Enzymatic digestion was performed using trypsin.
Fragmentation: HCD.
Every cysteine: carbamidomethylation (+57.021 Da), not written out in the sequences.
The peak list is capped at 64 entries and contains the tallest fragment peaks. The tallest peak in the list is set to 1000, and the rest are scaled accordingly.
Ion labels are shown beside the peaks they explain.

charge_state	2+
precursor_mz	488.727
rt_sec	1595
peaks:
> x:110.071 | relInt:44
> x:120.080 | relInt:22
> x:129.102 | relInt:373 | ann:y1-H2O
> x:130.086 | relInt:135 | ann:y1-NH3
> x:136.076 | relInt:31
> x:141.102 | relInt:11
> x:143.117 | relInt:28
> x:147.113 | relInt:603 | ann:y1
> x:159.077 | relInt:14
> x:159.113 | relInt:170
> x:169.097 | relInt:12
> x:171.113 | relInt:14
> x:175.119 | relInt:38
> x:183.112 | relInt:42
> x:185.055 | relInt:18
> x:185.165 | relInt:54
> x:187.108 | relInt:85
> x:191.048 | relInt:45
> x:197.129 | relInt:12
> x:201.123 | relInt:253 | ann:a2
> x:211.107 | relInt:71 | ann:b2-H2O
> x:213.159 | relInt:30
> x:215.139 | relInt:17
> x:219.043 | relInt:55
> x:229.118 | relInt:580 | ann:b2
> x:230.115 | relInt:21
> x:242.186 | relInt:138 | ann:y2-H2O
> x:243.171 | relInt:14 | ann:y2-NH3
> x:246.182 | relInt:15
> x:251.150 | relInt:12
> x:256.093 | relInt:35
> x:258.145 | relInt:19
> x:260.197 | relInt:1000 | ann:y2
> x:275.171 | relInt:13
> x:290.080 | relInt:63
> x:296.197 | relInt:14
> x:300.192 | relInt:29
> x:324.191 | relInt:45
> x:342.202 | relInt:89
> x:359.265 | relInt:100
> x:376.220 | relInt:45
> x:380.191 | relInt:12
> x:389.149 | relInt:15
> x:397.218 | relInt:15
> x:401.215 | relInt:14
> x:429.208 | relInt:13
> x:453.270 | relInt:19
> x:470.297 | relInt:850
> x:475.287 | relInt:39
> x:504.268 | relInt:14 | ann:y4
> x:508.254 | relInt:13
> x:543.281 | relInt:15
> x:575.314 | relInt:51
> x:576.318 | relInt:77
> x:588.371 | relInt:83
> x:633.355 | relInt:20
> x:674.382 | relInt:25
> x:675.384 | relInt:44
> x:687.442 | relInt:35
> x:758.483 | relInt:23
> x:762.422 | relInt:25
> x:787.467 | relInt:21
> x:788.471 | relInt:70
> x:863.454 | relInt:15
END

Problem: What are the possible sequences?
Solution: IDDEDELK 95%
Another precursor seems to contribute: SVLVSAGNVK (2+), giving 187.11 -> b2, 246.18 -> y2, 300.19 -> b3, 575.31 -> y6, 674.38 -> y7, 787.47 -> y8